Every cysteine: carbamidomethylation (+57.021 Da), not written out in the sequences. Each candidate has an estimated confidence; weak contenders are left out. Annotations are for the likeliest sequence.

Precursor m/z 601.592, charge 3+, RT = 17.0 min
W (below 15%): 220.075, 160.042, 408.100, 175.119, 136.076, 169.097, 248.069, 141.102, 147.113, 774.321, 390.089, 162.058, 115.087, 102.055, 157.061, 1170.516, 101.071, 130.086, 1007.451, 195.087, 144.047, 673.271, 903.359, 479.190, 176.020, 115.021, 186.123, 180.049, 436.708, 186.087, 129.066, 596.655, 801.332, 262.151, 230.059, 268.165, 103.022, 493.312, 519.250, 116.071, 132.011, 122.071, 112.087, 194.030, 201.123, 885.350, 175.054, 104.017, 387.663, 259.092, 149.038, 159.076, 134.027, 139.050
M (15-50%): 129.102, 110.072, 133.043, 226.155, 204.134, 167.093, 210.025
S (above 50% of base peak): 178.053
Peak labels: 147.113 y1, 204.134 y2, 479.190 y4, 673.271 y6, 774.321 y7, 387.663 y7(2+), 903.359 y8, 1170.516 y11, 248.069 b2, 408.100 b3, 801.332 b7, 129.102 y1-H2O, 130.086 y1-NH3, 186.123 y2-H2O, 885.350 y8-H2O, 230.059 b2-H2O, 390.089 b3-H2O, 133.043 a1, 220.075 a2, 268.165 int(PAV), 493.312 int(PKPAV), 102.055 imm(E), 110.072 imm(H)
Candidate peptides: {"CSCPKPAVETGHCN[+0.9840]GK": "very strong, 99%"}
Modifications: deamidation on N14 | Elemental formula: C71H115N23O26S3 | Theoretical neutral mass: 1801.7546 Da | Share of listed intensity explained: 43% | Order not shown by the fragments: C1-S2, P4-K5, P6-A7, G11-H12, C13-N14

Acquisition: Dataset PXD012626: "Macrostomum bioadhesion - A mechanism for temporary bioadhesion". The sample material stems from Macrostomum lignano. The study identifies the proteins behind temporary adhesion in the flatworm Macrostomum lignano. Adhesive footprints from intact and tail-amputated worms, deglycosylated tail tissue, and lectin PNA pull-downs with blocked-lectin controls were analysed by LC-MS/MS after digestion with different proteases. Recorded for this sample: strain: DV1; material: adhesive footprints. Digestion was done with trypsin. Spectra from Q Exactive, fragmentation method HCD.